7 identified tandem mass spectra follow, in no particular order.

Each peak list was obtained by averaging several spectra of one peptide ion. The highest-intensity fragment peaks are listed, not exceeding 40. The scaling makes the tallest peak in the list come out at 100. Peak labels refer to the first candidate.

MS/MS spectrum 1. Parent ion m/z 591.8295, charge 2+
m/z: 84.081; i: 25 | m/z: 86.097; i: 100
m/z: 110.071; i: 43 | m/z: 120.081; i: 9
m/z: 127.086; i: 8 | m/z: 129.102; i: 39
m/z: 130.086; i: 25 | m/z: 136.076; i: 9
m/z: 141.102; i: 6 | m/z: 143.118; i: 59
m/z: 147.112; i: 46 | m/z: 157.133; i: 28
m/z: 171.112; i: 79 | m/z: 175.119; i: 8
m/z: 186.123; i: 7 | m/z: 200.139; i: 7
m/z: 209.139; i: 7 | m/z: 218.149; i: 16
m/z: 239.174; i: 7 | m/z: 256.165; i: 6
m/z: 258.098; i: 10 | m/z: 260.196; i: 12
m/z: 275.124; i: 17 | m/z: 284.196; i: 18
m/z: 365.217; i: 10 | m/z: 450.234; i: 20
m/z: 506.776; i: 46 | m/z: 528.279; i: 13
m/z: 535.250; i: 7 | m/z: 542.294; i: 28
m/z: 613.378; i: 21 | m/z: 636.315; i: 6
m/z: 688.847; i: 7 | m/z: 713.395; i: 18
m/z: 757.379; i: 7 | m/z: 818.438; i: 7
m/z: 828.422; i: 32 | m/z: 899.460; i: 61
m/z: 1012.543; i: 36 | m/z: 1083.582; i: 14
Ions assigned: imm K-NH3 84.08, imm L/I 86.10, imm F 120.08, y1-H2O+ 129.10, y1-NH3+ 130.09, imm Y 136.08, a2+ 143.12, y1+ 147.11, b2+ 171.11, y2-H2O+ 200.14, y2+ 218.15, int(ALA) 256.17, b3+ 284.20, y3+ 365.22, y7++ 450.23, y8++ 506.78, y4+ 528.28, int(ADK[Carbamidomethyl]Y) 535.25, y9++ 542.29, y5+ 713.40, b7+ 818.44, y6+ 828.42, y7+ 899.46, y8+ 1012.54, y9+ 1083.58
Top candidate: VALADK[Carbamidomethyl]YFAK
Probability correct: 0.98

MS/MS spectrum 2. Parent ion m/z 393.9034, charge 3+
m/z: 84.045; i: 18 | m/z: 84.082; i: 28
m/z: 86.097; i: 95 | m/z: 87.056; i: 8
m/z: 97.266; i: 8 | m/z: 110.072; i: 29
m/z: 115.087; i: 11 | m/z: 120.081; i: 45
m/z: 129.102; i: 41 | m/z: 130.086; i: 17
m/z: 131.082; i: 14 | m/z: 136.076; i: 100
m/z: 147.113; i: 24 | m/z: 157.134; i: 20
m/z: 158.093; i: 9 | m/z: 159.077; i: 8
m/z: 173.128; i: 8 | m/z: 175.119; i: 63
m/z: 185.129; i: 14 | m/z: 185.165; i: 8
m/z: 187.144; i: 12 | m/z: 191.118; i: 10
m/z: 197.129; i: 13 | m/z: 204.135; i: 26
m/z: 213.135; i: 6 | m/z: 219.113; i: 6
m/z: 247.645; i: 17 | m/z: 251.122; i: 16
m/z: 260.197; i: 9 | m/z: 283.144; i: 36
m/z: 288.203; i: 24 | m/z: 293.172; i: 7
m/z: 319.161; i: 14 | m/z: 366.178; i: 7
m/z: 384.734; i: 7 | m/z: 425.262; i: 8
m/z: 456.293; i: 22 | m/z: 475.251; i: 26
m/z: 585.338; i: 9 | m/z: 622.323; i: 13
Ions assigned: imm L/I 86.10, imm H 110.07, y1-NH3+ 158.09, a2+ 173.13, y1+ 175.12, y3++ 213.14, y2+ 288.20, int(DHI) 366.18, y3+ 425.26, b4+ 456.29
Top candidate: SLRVIADHIR
Probability correct: 0.90

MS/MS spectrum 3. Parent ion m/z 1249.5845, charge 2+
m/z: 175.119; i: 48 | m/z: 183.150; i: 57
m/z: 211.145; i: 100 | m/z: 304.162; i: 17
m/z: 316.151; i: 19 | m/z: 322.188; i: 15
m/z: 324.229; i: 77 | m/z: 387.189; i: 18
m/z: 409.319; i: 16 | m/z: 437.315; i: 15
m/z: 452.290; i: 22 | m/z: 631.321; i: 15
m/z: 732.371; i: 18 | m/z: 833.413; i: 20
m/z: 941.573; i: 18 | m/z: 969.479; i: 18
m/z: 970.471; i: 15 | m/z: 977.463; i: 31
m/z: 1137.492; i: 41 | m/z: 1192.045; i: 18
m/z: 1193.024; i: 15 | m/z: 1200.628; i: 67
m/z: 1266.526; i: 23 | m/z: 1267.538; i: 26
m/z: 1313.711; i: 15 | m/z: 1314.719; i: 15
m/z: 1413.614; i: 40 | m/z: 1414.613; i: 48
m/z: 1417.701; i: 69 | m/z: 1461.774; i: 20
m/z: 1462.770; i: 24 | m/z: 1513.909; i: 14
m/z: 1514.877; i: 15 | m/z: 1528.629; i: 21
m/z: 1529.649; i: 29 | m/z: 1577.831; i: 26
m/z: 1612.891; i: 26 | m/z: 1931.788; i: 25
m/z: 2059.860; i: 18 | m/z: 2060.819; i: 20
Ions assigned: y1+ 175.12, a2+ 183.15, b2+ 211.15, y2+ 304.16, b3+ 324.23, a4+ 409.32, b4+ 437.32, int(PLLQ) 452.29, y5+ 631.32, y6+ 732.37, y7+ 833.41, y9+ 977.46
Top candidate: IPLLQNGT[Carbamyl]FDFECGSTTNNVER
Probability correct: 0.90

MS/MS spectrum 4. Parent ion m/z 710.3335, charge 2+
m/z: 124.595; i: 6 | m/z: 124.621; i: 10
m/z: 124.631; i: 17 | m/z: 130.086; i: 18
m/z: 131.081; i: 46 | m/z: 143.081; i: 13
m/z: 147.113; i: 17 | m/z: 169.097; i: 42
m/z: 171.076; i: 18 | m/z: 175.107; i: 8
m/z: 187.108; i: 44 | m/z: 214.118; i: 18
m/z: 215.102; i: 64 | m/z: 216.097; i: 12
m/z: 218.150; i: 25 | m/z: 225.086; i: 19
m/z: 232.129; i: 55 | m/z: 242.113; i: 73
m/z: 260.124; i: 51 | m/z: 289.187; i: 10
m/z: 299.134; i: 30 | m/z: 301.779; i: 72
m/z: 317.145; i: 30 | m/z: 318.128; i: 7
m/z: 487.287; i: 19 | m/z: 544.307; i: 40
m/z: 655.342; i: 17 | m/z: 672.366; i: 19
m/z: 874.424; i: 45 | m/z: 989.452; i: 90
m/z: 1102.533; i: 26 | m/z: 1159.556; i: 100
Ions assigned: y1-NH3+ 130.09, int(AA) 143.08, y1+ 147.11, y2+ 218.15, y3+ 289.19, b3+ 318.13, y5+ 487.29, y6+ 544.31, y7-NH3+ 655.34, y7+ 672.37, y9+ 874.42, y10+ 989.45, y11+ 1102.53, y12+ 1159.56
Top candidate: [Carboxymethyl]-TTGLDSDQGPTAAK
Probability correct: 0.99

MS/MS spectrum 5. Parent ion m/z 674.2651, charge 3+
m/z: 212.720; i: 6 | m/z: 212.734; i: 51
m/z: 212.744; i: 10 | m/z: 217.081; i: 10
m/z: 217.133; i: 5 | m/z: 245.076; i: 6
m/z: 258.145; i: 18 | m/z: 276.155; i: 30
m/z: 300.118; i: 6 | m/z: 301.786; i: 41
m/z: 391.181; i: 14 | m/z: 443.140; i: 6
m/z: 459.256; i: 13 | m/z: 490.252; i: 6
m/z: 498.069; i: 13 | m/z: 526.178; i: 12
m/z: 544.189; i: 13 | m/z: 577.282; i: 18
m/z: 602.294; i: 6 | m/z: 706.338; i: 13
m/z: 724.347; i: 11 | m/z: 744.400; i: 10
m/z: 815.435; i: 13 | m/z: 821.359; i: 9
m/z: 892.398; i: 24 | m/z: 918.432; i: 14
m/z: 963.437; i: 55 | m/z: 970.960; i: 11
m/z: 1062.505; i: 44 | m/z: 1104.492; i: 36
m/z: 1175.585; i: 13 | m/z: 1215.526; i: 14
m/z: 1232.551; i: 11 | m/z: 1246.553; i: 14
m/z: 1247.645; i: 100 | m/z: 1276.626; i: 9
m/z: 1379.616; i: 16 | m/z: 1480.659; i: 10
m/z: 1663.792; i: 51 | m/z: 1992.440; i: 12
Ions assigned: a2+ 217.08, b2+ 245.08, y2-H2O+ 258.15, y2+ 276.16, y3+ 391.18, b4-H3PO4+ 443.14, y4+ 490.25, b5-H3PO4+ 544.19, y5+ 577.28, y6-H2O+ 706.34, y6+ 724.35, y8+ 918.43, y10+ 1104.49, y11-NH3+ 1215.53, y11+ 1232.55, y12+ 1379.62, y13+ 1480.66
Top candidate: EDS[Phospho]ETFQGEGHFSVDEK
Probability correct: 0.90
Other candidates: EDSET[Phospho]FQGEGHFSVDEK 0.10
Same sequence; the site is what is uncertain.

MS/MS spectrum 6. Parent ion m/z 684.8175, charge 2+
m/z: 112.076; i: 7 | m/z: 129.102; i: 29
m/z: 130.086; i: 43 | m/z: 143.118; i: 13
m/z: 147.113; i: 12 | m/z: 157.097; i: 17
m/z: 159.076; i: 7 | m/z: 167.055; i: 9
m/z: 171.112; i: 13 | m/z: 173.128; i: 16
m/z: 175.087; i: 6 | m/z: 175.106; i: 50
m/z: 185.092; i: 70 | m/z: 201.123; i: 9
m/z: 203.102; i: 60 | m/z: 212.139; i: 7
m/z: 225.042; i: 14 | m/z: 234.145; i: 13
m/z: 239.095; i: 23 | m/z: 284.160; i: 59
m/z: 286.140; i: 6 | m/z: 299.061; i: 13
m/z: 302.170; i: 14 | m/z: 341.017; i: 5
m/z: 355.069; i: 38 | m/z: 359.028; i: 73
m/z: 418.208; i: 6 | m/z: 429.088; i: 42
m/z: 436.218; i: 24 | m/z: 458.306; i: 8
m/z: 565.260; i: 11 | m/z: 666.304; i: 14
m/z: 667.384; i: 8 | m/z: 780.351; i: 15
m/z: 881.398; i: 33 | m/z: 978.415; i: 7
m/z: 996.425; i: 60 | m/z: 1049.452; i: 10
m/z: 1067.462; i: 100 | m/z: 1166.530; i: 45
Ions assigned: y1-H2O+ 129.10, y1-NH3+ 130.09, int(VA-CO) 143.12, y1+ 147.11, int(VA) 171.11, int(TV-CO) 173.13, a2+ 175.11, b2-H2O+ 185.09, int(TV) 201.12, b2+ 203.10, y2+ 234.15, b3-H2O+ 284.16, int(VAD) 286.14, b3+ 302.17, y3-H2O+ 418.21, y3+ 436.22, y4+ 565.26, y5+ 666.30, y6+ 780.35, y7+ 881.40, y8-H2O+ 978.42, y8+ 996.43, y9-H2O+ 1049.45, y9+ 1067.46, y10+ 1166.53
Top candidate: TTVADTNTEW[Oxidation]SK
Probability correct: 0.99

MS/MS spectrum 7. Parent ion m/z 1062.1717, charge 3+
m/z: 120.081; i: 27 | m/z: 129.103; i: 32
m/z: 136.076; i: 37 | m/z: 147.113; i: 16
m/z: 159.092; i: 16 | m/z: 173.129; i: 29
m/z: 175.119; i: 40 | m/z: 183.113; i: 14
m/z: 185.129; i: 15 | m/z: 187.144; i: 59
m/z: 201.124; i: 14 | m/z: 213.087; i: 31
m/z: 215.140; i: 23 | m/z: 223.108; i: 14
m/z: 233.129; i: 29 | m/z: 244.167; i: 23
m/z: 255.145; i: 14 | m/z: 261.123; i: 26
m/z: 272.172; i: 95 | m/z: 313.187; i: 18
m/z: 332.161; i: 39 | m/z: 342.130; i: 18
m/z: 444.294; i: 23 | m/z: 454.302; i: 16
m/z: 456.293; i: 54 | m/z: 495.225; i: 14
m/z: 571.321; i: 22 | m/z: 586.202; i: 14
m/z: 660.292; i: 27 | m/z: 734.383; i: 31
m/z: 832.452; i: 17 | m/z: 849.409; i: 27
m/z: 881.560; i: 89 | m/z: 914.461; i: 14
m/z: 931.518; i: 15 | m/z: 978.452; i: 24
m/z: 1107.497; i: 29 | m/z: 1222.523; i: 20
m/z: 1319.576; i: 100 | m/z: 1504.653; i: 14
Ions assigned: imm Y 136.08, y1+ 175.12, int(AI) 185.13, int(PD) 213.09, int(PY-CO) 233.13, y2-NH3+ 255.15, int(PY) 261.12, y2+ 272.17, int(PYA) 332.16, int(PDE) 342.13, y4+ 456.29, int(PYAY) 495.23, y5+ 571.32, int(PDEED) 586.20, y11++ 660.29, y6+ 734.38, y7+ 849.41, y8+ 978.45, y9+ 1107.50, y10+ 1222.52, y11+ 1319.58, y13+ 1504.65
Top candidate: M[Oxidation]RQKGAVPYAYTANLGQPDEEDYDAIPR
Probability correct: 0.90

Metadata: The biological material was derived from Escherichia coli. Note that fragmentation was by HCD.